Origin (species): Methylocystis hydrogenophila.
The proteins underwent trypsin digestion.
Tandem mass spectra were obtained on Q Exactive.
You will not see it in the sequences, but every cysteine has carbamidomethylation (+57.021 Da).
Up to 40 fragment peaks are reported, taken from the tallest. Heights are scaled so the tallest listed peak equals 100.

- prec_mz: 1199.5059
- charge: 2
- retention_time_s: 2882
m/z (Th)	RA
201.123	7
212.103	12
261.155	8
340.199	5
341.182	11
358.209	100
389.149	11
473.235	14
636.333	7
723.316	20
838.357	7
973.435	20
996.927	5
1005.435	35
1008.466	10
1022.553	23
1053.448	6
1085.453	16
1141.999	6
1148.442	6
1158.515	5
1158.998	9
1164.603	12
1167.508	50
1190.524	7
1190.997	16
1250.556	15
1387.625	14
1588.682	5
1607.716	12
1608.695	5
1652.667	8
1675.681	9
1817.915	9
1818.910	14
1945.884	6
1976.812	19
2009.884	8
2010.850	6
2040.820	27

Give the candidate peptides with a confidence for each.
DICPSAM[Oxidation]GYHNQGLDSYDPNK
Confidence: 0.99
Alternatives: -

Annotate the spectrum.
a2	201.12
int PN	212.10
y2	261.16
y3-H2O	340.20
y3-NH3	341.18
y3	358.21
b3	389.15
y4	473.24
y7	838.36
y18-CH4SO^2	973.44
y18-NH3^2	996.93
y18^2	1005.44
y9	1008.47
y19-CH4SO^2	1053.45
y19^2	1085.45
y20^2	1142.00
b10	1148.44
precursor-CH4SO^2	1167.51
precursor-NH3^2	1191.00
y11	1250.56
y12	1387.63
y14	1607.72
b15	1675.68
b18-CH4SO	1976.81
y18	2009.88
b18	2040.82

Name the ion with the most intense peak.
The annotation at m/z 358.209 is y3, which stands for the last 3 residues (PNK), charge 1+.

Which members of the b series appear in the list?
b3, b10, b15 and b18.